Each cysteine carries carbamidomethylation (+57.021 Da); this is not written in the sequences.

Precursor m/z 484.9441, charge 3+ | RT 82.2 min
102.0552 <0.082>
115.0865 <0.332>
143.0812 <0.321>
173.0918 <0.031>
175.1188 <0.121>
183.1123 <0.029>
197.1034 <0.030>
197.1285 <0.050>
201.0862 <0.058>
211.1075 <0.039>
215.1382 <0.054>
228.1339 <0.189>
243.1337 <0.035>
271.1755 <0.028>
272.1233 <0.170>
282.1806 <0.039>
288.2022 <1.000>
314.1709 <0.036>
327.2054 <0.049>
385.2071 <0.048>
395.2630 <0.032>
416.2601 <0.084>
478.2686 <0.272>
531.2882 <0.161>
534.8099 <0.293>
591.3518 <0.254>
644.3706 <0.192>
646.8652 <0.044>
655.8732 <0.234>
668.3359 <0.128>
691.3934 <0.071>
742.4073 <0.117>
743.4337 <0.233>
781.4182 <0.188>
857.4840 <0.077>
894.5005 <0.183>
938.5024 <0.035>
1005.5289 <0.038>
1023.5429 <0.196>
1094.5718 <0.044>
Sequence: AAELLGRPLEDLR
Certainty: high, 99%
Next best: none
Molecular formula: C63H109N19O20
Calculated mass: 1451.8096 Da
Matched intensity: 65%
Backbone bonds with an ion: 8 of 12
Source protein: Acetate kinase (ackA, A0ABN3ZCA5)
Observed mass: 1451.810 Da
Order not shown by the fragments: G6-R7, P8-D11
What each peak is: 175.12 -> y1, 288.20 -> y2, 742.41 -> y6, 478.27 -> y8(2+), 534.81 -> y9(2+), 591.35 -> y10(2+), 655.87 -> y11(2+), 691.39 -> y12(2+), 143.08 -> b2, 272.12 -> b3, 385.21 -> b4, 271.18 -> y2-17, 938.50 -> y8-17, 646.87 -> y11-18(2+), 115.09 -> a2, 173.09 -> internal-AE-28, 201.09 -> internal-AE, 215.14 -> internal-EL-28, 243.13 -> internal-EL, 314.17 -> internal-AEL, 102.06 -> E immonium
Apparently also in the isolation window: LNVLDLQR (2+), giving 228.13 -> b2, 416.26 -> y3, 531.29 -> y4, 644.37 -> y5, 743.43 -> y6, 857.48 -> y7

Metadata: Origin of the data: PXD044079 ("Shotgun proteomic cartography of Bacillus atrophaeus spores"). The sample comes from Bacillus atrophaeus ATCC 9372. Sample details: strain: ATCC 9372; material: spores; extract: SDS-PAGE single band, trypsin digest. The protease used was trypsin. The peptides were measured on Q Exactive HF.